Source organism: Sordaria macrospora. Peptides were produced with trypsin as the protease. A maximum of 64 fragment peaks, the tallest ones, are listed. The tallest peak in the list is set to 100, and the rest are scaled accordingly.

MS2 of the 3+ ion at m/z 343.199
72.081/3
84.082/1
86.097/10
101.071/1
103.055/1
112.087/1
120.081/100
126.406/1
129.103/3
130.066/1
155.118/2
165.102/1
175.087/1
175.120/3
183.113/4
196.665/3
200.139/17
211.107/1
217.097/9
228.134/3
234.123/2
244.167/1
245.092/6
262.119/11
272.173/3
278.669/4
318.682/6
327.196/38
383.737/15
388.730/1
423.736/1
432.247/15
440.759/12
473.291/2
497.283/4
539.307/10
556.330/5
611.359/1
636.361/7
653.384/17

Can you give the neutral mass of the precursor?
1026.575 Da, which is the difference m/z − 1.00728 multiplied by 3.

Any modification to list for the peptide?
Nope.

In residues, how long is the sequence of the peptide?
It contains 9 residues.

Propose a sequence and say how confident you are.
FNLPGARPR
Probability: 0.99

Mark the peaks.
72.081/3 ?
84.082/1 ?
86.097/10 imm. L/I
101.071/1 ?
103.055/1 ?
112.087/1 imm. R-NH3
120.081/100 imm. F
126.406/1 ?
129.103/3 ?
130.066/1 ?
155.118/2 ?
165.102/1 ?
175.087/1 ?
175.120/3 y1
183.113/4 ?
196.665/3 ?
200.139/17 internal NL-CO
211.107/1 ?
217.097/9 ?
228.134/3 internal NL
234.123/2 a2
244.167/1 ?
245.092/6 b2-NH3
262.119/11 b2
272.173/3 y2
278.669/4 y5++
318.682/6 y6-NH3++
327.196/38 y6++
383.737/15 y7++
388.730/1 ?
423.736/1 ?
432.247/15 y8-NH3++
440.759/12 y8++
473.291/2 ?
497.283/4 ?
539.307/10 y5-NH3
556.330/5 y5
611.359/1 ?
636.361/7 y6-NH3
653.384/17 y6

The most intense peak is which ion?
The peak at m/z 120.081 is assigned to imm. F, which represents the immonium ion of phenylalanine.